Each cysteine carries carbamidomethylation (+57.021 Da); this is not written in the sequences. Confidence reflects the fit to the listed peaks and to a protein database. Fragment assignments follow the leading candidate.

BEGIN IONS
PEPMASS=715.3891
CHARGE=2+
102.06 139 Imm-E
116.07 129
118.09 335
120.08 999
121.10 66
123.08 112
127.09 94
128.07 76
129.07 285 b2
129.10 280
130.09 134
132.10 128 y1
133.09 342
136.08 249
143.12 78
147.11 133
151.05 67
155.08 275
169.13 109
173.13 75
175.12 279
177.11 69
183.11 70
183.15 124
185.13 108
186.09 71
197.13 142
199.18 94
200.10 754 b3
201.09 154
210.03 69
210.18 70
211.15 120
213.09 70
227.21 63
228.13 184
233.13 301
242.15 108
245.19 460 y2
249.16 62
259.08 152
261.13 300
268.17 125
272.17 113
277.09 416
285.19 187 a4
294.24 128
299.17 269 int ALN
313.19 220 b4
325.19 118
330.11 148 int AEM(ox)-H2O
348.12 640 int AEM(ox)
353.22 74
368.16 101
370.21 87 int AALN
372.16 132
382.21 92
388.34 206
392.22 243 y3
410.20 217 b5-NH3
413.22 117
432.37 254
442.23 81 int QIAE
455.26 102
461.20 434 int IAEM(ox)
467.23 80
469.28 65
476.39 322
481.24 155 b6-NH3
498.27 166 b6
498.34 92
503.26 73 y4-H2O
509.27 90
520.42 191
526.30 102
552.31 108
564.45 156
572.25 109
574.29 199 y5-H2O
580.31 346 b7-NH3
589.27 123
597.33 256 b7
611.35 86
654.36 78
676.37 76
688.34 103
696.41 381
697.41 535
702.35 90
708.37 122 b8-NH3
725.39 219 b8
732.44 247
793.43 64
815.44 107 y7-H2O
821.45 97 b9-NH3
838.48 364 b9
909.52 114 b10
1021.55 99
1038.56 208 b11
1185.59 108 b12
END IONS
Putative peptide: GAALNAVQIAEM(ox)LL [0.99]
Modified residues: oxidation on M12
Chemical formula: C62H108N16O20S
Error: -0.7 ppm
Matched intensity: 38%
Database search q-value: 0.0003
Neutral mass: 1428.764 Da

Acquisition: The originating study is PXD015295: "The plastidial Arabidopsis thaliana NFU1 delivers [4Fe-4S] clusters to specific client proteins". Organism of origin: Arabidopsis thaliana. Anti-GFP co-immunoprecipitation from 14-day-old Arabidopsis seedlings; LC-MS/MS on a Q Exactive Plus with HCD fragmentation. Conditions of this sample: material: seedlings; time: 14 days; extract: anti-GFP co-immunoprecipitate. The sample was digested using trypsin. Note that fragments of known charge are reported as if singly charged.